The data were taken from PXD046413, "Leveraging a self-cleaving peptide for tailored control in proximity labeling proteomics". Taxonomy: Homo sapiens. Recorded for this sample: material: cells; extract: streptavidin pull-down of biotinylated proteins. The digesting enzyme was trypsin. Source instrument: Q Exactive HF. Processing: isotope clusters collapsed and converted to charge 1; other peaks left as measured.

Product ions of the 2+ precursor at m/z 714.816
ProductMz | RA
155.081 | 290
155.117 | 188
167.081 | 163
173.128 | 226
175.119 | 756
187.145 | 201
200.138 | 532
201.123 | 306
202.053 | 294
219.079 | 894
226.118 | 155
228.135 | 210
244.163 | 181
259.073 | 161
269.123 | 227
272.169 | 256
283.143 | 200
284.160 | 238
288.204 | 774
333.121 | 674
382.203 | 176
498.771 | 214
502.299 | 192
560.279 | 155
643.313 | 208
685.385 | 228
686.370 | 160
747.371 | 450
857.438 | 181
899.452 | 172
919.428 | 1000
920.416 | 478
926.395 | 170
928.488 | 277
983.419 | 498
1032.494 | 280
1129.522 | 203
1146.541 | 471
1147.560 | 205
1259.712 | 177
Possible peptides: {"AM[Oxidation]NLGDFNDIM[Oxidation]R": 0.90}
Elemental formula: C58H93N17O21S2 | Calculated mass: 1427.6173 Da | Bond coverage: 5 of 11 | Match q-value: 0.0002 | Protein match: Trinucleotide repeat-containing gene 6B protein (TNRC6B, Q9UPQ9) | Organism: Homo sapiens
Peaks accounted for:
b2-CH4SO: 155.081
y1: 175.119
b2: 219.079
b3-CH4SO: 269.123
b3: 333.121
y6-CH4SO: 747.371
y8-CH4SO: 919.428
y7: 926.395
y8: 983.419